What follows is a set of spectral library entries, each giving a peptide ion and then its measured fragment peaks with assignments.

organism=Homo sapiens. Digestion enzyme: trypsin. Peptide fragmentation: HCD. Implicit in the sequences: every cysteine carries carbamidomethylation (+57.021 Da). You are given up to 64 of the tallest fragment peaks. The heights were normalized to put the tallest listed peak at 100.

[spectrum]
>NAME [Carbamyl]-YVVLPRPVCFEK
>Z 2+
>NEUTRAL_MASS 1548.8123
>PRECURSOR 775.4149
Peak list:
306.144   100 (b2+)
1032.527   82 (y8+)
207.076   74 (b1+)
179.081   55 (a1+)
1244.679   43 (y10+)
1145.611   37 (y9+)
405.212   32 (b3+)
136.075   20 (Y immonium)
147.113   16 (y1+)
263.138   15
129.102   14 (y1-H2O+)
130.086   12 (y1-NH3+)
235.144   12
904.432   10
159.091   10
1015.504   10 (y8-NH3+)
886.421   10
1343.749   9 (y11+)
779.374   9 (y6+)
573.309   9 (y9++)
516.767   9 (y8++)
1375.718   8 (a11+)
622.843   8 (y10++)
276.155   7 (y2+)
753.908   7
362.206   7
1014.515   6 (y8-H2O+)
1403.708   6 (b11+)
1127.601   6 (b9+)
120.080   6 (F immonium)
1116.584   6
423.222   6 (y3+)
343.139   6
939.574   6 (a8+)
583.253   6 (y4+)
672.377   6 (y11++)
1098.573   5
999.507   5
1017.518   5
254.161   4 (internal-PR)
1099.596   4
278.149   4 (a2+)
199.144   4 (internal-VV)
1274.667   4 (b10+)
1226.668   4 (y10-H2O+)
766.900   4 (precursor-NH3++)
130.065   4
858.424   3
935.472   3 (y7+)
941.525   3
971.510   3
240.134   3
519.302   3
967.570   3 (b8+)
757.383   3 (internal-PRPVCF)
201.123   3
723.394   3
308.106   3 (internal-CF)
616.365   3
171.149   3 (internal-VV-CO)
432.244   3
610.311   3 (internal-PRPVC)
185.165   3
1070.578   3
Match confidence: confident, 99%

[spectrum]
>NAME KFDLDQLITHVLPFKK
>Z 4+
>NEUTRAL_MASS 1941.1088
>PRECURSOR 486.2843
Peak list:
110.072   100 (H immonium)
171.149   61
237.134   56
129.102   55 (y1-H2O+)
973.483   48
211.144   44
787.384   42
688.316   41
573.289   40
541.840   32 (y9++)
166.061   32
434.773   32 (y7++)
519.328   32 (y4+)
754.930   27
619.308   25 (b5+)
310.212   25 (internal-VLP)
391.197   24 (b3+)
744.477   23
636.335   22
731.483   22 (y6+)
394.195   21
147.113   21 (y1+)
504.282   21 (b4+)
159.113   21
220.108   21
336.203   20
199.181   19
645.409   19
1086.574   18
543.788   18
199.144   18
886.454   17
747.368   17 (b6+)
209.140   17
183.149   16
423.297   16
653.898   16 (y11-NH3++)
275.207   15 (y2+)
213.160   15
436.229   15
598.381   15 (y10++)
857.560   14
1199.648   14
302.716   14
201.123   13
287.148   13
120.081   13 (F immonium)
549.310   13
476.289   12 (y8-H2O++)
130.086   12 (y1-NH3+)
600.329   12
399.213   12
632.412   11 (y5+)
101.071   11 (Q immonium)
373.223   11 (internal-PFK)
239.113   11
729.354   10 (b6-H2O+)
443.730   10
564.350   7
187.108   7
451.266   6 (internal-ITHV)
649.864   6
373.186   6 (b3-H2O+)
185.165   6
Match confidence: confident, 99%

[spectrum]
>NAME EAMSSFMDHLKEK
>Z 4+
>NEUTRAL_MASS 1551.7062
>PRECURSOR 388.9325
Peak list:
120.081   100 (F immonium)
104.053   38 (M immonium)
450.732   31 (y7++)
129.102   21 (y1-H2O+)
314.115   18 (b3-H2O+)
327.699   17 (y5++)
155.081   13
110.071   12 (H immonium)
385.212   11 (y6++)
769.416   10 (y6+)
517.334   10 (y4+)
384.133   10 (internal-MDH)
201.068   10 (internal-MS-H2O)
441.727   9 (y7-H2O++)
404.248   9 (y3+)
147.112   8 (y1+)
524.267   8 (y8++)
130.086   8 (y1-NH3+)
253.093   8 (internal-DH)
654.394   8 (y5+)
201.086   8 (b2+)
203.117   7
383.136   6
258.146   6 (y2-H2O+)
207.112   6
103.054   6
183.075   6 (b2-H2O+)
240.134   5
251.120   5
276.155   5 (y2+)
102.055   5 (a1+)
376.208   5 (y6-H2O++)
127.086   4
251.149   4 (internal-HL)
567.781   4 (y9++)
219.079   4 (internal-MS)
900.450   4 (y7+)
157.060   4
357.140   4
173.092   4 (a2+)
401.148   4 (b4-H2O+)
191.084   4 (internal-MS-CO)
754.349   3
247.074   3 (internal-MD)
147.076   3
515.259   3 (y8-H2O++)
221.591   3
611.298   3 (y10++)
175.089   3
772.366   3
111.055   3
366.175   3 (internal-DHL)
318.694   2 (y5-H2O++)
332.127   2 (b3+)
470.168   2
497.215   2 (internal-MDHL)
367.697   2
225.098   2 (internal-DH-CO)
235.095   2
238.117   2
386.233   2
139.050   1
488.180   1 (b5-H2O+)
242.187   1 (internal-LK)
Match confidence: confident, 99%